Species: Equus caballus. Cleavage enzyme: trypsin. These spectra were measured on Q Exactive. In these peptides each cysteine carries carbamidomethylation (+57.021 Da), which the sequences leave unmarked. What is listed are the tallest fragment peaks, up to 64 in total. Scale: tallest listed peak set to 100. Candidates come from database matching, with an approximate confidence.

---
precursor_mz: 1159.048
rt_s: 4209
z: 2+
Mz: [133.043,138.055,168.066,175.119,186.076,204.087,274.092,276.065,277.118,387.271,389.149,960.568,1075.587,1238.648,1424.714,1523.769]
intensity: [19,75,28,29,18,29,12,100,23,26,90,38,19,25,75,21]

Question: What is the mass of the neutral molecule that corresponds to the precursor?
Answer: That works out to 2316.081 Da: (m/z − 1.00728) × 2.

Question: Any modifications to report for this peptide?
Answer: None.

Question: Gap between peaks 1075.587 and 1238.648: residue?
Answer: Subtraction gives 163.061, which matches the residue mass of tyrosine (Y) (163.063).

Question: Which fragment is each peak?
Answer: 175.12 y(1)+ | 387.27 y(3)+ | 960.57 y(8)+ | 1075.59 y(9)+ | 1238.65 y(10)+ | 1424.71 y(12)+ | 1523.77 y(13)+ | 276.07 b(2)+ | 389.15 b(3)+ | 133.04 a(1)+ | 277.12 int FE

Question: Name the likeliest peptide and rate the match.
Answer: CDLFEEVGEYDFQNALIVR
Match confidence: 0.99

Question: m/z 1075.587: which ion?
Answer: m/z 1075.587 represents y(9)+, namely the last 9 residues (DFQNALIVR), charge 1+.

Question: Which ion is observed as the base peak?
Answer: The peak at m/z 276.065 belongs to b(2)+, i.e. the first 2 residues (CD), charge 1+.